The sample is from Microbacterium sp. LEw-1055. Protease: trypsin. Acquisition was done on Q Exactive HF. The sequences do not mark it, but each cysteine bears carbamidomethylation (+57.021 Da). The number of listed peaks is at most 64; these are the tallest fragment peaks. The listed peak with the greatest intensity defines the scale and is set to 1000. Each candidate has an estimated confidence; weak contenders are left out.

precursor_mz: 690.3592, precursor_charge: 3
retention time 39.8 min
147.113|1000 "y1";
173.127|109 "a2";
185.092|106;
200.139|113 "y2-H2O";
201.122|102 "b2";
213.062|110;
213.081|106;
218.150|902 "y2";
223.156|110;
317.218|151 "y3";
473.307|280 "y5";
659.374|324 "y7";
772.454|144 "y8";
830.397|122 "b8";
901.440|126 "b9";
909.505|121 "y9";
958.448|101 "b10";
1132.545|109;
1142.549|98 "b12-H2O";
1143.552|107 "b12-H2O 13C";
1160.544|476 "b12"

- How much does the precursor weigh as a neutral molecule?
  The neutral mass is 2068.056 Da, from (m/z − 1.00728) × 3.

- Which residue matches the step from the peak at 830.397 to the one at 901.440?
  Between the peaks lies a gap of 71.043, matching alanine (A), for which the residue mass is 71.037.

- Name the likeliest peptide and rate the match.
  SLRGEESAAGTTHIADGVVAK [confident, 99%]

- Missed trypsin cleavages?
  The enzyme failed to cut after R3, giving a count of 1.

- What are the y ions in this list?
  y1, y2, y3, y5, y7, y8 and y9.

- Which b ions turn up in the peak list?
  b2, b8, b9, b10 and b12.

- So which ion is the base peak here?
  Peak m/z 147.113 -> y1: the last residue (K), charge 1+.